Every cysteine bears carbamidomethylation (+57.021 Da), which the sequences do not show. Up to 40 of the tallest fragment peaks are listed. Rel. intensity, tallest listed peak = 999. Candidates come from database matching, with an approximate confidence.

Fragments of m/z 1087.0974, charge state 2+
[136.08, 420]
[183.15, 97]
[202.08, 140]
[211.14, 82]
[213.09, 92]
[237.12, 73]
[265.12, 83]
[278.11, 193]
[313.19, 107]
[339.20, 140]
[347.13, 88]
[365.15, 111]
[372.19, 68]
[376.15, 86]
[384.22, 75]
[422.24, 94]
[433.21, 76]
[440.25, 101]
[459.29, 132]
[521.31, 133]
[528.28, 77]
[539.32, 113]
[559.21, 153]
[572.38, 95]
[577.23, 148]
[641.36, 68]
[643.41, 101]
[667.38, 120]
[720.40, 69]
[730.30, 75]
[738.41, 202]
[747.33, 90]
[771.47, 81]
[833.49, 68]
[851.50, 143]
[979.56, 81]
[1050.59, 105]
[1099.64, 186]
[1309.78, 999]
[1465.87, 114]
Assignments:
y(4) 459.29
y(5) 572.38
y(6) 643.41
y(7) 771.47
y(11) 1099.64
y(13) 1309.78
y(15) 1465.87
b(2)-H2O 213.09
b(3)-H2O 376.15
b(5)-H2O 577.23
b(7)-H2O 747.33
PI-CO internal 183.15
NS internal 202.08
PI internal 211.14
TY-CO internal 237.12
TY internal 265.12
YN internal 278.11
QAI internal 313.19
PIGA internal 339.20
YNS-H2O internal 347.13
YNS internal 365.15
NSLG internal 372.19
AIQA internal 384.22
PIGAT internal 440.25
PIGATV internal 539.32
immonium Y 136.08
Rank 1: ETYNSLGVPIGATVQAIQAIK - 90%
Formula: C97H161N25O31
Calculated mass: 2172.1790 Da
Error: +0.6 ppm
Explained intensity: 73%
Bond coverage: 7 of 20
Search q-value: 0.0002
Protein match: Allophycocyanin beta chain (apcB, P06113)
Taxon: Synechococcus sp.
Order taken from the database: E1-L6, G7-V8, P9-I10, G11-V14, Q18-K21

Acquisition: Derived from Synechococcus elongatus PCC 7942 = FACHB-805. The study examines how thylakoid membranes and photosynthetic complexes are formed in the cyanobacterium Synechococcus elongatus PCC 7942. Thylakoid biogenesis was modulated by light: cultures were grown 14 days under growth light or high light, then the high-light culture was moved to low light for 5 days. Thylakoid membrane proteomes were compared across these stages by label-free quantification. Conditions of this sample: strain: PCC 7942; material: isolated thylakoid membranes; genotype: wild type; medium: BG11; treatment: growth light (40 µmol photons m-2 s-1); time: 14 days. Proteolysis was carried out with trypsin. Spectra were acquired on Q Exactive.